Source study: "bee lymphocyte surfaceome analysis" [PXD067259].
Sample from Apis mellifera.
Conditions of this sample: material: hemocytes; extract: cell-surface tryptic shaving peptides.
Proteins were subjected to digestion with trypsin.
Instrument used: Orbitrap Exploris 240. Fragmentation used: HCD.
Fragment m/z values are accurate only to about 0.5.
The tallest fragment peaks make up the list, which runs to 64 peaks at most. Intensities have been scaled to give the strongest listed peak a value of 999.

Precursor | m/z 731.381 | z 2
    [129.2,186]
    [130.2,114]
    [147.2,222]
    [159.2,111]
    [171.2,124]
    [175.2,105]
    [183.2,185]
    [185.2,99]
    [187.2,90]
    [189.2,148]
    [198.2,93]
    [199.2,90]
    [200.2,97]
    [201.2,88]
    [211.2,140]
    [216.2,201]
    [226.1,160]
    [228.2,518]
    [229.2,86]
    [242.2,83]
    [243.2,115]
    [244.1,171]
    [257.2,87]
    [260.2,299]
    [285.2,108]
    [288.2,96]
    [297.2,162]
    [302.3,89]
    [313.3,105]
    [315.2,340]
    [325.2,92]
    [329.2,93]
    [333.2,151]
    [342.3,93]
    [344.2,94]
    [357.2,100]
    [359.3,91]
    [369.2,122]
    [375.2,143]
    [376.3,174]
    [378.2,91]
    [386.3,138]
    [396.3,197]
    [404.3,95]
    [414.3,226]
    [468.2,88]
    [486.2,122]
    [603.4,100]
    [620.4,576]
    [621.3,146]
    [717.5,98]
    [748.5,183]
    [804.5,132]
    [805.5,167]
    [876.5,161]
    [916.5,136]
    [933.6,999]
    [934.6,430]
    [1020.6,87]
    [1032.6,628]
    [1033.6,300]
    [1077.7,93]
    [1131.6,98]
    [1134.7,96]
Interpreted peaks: 147.2 (y1 +K), 260.2 (y2 +I), 375.2 (y3 +D), 717.5 (y6 +TLQ), 804.5 (y7 +S), 228.2 (b2 +LN), 329.2 (b3 +T), 386.3 (b4 +G), 129.2 (y1-18), 242.2 (y2-18), 243.2 (y2-17), 357.2 (y3-18), 486.2 (y4-17), 211.2 (b2-17), 369.2 (b4-17), 200.2 (a2)
Candidates:
1. LNTGGSQSTLQDIK (0.99)
PTMs: none
Calculated monoisotopic mass: 1460.7471 Da
Backbone bonds with an ion: 8 of 13
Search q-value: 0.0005
Protein: Nuclear pore complex protein Nup160 homolog (LOC725332, A0A7M7MMG7)
Residues: 26-39